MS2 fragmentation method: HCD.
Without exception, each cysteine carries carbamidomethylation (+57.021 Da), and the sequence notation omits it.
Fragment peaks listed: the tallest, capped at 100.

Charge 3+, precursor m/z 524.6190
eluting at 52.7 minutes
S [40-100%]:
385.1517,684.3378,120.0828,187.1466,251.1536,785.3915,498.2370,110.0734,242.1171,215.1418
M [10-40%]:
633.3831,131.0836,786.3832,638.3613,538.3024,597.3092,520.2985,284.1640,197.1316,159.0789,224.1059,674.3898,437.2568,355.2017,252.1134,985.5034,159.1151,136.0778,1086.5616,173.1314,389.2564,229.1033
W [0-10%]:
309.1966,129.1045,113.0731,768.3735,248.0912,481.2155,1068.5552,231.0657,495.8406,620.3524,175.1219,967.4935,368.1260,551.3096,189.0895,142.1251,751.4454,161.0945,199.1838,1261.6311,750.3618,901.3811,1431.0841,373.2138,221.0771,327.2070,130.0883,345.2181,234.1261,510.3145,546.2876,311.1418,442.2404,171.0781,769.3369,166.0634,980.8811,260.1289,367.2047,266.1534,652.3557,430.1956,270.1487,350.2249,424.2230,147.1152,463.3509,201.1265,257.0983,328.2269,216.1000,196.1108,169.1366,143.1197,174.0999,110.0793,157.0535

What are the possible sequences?
GTTILTSLTSVLHDN
Conf.: very high, 99%

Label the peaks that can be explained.
385.1517 is y3, 684.3378 is y6, 785.3915 is y7, 498.2370 is y4, 110.0734 is imm. H, 242.1171 is b3-H2O, 131.0836 is a2, 597.3092 is y5, 159.0789 is b2, 674.3898 is b7, 437.2568 is int. SVLH, 355.2017 is b4-H2O, 985.5034 is y9, 1086.5616 is y10, 768.3735 is y7-NH3, 248.0912 is y2, 481.2155 is y4-NH3, 1068.5552 is y10-H2O, 231.0657 is y2-NH3, 967.4935 is y9-H2O, 368.1260 is y3-NH3, 373.2138 is b4, 345.2181 is a4, 260.1289 is b3, 350.2249 is int. VLH, 328.2269 is int. TIL

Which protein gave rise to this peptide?
Cytochrome P450 2C19 (CYP2C19, P33261), residues 384 to 398.

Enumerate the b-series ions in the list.
b2, b3, b4 and b7.

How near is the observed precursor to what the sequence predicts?
Calculated m/z 524.6140 implies an error of +9.5 ppm.